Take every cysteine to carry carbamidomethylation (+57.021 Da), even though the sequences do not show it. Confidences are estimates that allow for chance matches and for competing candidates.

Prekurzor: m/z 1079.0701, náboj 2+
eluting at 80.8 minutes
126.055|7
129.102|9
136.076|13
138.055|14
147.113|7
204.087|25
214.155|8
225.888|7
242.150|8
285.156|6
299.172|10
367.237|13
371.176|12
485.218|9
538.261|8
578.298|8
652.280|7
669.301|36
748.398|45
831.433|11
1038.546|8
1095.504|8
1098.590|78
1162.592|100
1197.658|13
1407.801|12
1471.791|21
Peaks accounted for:
  147.113 y1 +K
  538.261 y4 +NNY
  748.398 y6 +PI
  1162.592 y10
  1471.791 y13 +PIV
  242.150 b2 +QI
  299.172 b3 +G
  129.102 y1-H2O
  831.433 y7-CH4SO
  1098.590 y10-CH4SO
  1197.658 y11-CH4SO
  1407.801 y13-CH4SO
  669.301 b6-NH3
  214.155 a2
  285.156 int. GIN
  371.176 int. CPI
  485.218 int. INCP
  136.076 immonium Y
Top candidate: QIGINCPIVPGIM(ox)PINNYK - 90%
PTMs: oxidation on M13 | Precursor error: +6.2 ppm | Intensity explained: 81% | Cleavages seen: 7 of 18 | Taxon: Solanum lycopersicum | Order not fixed by the main ion series: Q1-I2, I4-C6, P7-V9, P10-M13, P14-I15, N16-Y18

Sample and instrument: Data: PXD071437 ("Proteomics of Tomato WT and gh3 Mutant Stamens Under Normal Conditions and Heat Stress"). The sample derives from Solanum lycopersicum. Stamens ground, lysed in SDT buffer, FASP tryptic digestion, nano-UPLC coupled to Q Exactive Plus orbitrap mass spectrometer. Experimental condition: strain: Micro-Tom; material: stamens from 10 mm floral buds. Proteins were cut into peptides with trypsin.